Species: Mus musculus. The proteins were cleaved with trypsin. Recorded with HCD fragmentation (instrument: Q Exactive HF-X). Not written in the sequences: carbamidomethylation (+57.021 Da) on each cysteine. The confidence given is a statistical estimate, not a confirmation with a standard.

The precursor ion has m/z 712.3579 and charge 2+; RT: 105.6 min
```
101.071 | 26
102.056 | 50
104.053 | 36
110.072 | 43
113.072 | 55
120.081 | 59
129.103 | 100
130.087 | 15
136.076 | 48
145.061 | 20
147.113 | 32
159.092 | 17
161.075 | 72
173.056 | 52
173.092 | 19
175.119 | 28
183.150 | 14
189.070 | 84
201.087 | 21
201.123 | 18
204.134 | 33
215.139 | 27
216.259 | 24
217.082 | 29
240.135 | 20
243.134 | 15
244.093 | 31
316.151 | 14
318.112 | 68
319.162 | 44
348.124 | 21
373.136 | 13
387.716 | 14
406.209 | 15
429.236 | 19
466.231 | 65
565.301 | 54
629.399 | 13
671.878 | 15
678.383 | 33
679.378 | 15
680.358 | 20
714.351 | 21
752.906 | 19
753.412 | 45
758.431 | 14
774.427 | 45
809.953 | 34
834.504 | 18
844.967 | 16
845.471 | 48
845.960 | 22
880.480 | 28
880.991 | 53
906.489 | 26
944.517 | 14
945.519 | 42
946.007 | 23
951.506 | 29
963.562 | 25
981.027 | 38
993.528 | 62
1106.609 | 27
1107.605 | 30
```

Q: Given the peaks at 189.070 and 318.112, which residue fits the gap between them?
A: Measured gap 129.042 versus residue mass 129.043: a match to glutamate (E).

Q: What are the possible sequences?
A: GMELSDLIVFN[Deamidated]GK
Certainty: 0.99

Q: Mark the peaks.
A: 129.103: y_1-H2O, 189.070: b_2, 161.075: a_2, 318.112: b_3, 466.231: y_4, 993.528: y_9, 120.081: F immonium, 565.301: y_5, 102.056: E immonium, 319.162: y_3, 104.053: M immonium, 678.383: y_6, 204.134: y_2, 147.113: y_1, 1107.605: y_10 isotope, 1106.609: y_10, 906.489: y_8, 429.236: int. LSDL, 130.087: y_1-NH3, 316.151: int. LSD

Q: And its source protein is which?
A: Soluble calcium-activated nucleotidase 1 (Cant1, Q8VCF1), residues 166 to 178.

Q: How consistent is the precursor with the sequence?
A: Taking 712.3605 as the calculated m/z, the error equals -3.7 ppm.